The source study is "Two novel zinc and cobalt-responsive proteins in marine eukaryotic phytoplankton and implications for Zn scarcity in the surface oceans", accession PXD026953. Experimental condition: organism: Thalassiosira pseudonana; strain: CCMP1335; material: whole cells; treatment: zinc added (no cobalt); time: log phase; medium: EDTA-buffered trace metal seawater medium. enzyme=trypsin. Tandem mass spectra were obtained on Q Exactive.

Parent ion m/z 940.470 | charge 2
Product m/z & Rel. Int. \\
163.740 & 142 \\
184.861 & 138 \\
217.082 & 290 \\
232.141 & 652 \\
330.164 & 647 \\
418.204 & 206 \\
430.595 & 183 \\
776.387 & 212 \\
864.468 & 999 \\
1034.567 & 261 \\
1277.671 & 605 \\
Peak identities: 217.08 [b2] | 232.14 [y2] | 330.16 [b3] | 418.20 [y4] | 864.47 [y8] | 1034.57 [y10]
Possible peptides:
1. SELLC[+57.0215]GADGLPHLVADGR [0.90]
Formula: C79H130N24O27S | Theoretical neutral mass: 1878.9258 Da | Intensity explained: 70% | Backbone bonds with an ion: 6 of 17 | Protein match: Photosystem I reaction center subunit III (psaF, A0T0V0) | Residues: 83-100